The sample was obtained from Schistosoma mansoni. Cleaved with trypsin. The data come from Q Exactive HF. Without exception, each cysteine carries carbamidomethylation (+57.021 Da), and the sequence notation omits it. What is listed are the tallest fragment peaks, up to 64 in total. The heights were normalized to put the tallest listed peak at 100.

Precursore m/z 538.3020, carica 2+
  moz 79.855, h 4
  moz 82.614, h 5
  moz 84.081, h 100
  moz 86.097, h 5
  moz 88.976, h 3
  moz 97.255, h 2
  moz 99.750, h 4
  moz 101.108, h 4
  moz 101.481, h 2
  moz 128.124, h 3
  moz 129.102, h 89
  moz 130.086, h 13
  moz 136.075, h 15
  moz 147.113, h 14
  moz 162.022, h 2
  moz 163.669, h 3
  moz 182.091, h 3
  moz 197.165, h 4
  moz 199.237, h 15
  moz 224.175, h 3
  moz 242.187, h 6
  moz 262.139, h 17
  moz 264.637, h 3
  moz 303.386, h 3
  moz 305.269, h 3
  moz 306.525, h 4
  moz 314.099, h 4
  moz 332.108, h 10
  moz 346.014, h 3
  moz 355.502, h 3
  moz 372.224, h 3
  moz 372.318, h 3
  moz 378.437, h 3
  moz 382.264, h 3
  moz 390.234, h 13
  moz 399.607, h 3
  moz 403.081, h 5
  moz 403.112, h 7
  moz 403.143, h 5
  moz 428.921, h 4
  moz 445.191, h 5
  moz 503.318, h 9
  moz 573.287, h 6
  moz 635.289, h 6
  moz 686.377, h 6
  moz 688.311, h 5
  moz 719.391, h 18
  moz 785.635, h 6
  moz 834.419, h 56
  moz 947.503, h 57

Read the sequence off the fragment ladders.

With m/z 538.3020 and charge 2+, the precursor has a neutral mass of 1074.589 Da.

In the y series, reading runs from the C-terminus and begins at water plus a proton (19.018):
y1 147.113: +128.095 = K
y2 262.139: +115.026 = D
y3 390.234: +128.095 = K
y4 503.318: +113.084 = L/I
y6 719.391: +216.073 = a gap that may be D + T, or E + S (this step gives no order)
y7 834.419: +115.028 = D
y8 947.503: +113.084 = L/I
Last y ion to whole peptide (MH+): 128.09 = K

The b series goes from the N-terminus, and its starting value is a proton (1.007):
b2 242.187: +241.180 = a gap that may be K + L/I (this step gives no order)
b 573.287: +331.100 = a stretch of undetermined residues
b 686.377: +113.090 = L/I
From: last b ion; to: whole peptide (MH+ - H2O); difference: 371.21 = a stretch of undetermined residues

These steps get as far as KLD[gap 216.073]LKDK, leaving the gaps open. L is written for L/I.

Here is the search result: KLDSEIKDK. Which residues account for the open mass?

216.073 Da is SE, whose residues add up to 216.075.
The whole peptide comes to 1074.592 Da, against 1074.589 measured.

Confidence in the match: 99%
Fragment assignments: 84.081 imm(K-NH3), 86.097 imm(L/I), 101.108 a1, 129.102 y1-H2O, 130.086 y1-NH3, 147.113 y1, 224.175 b2-H2O, 242.187 b2, 262.139 y2, 314.099 int DSE-H2O, 332.108 int DSE, 372.224 y3-H2O, 390.234 y3, 445.191 int LDSE, 503.318 y4, 573.287 b5, 686.377 b6, 719.391 y6, 834.419 y7, 947.503 y8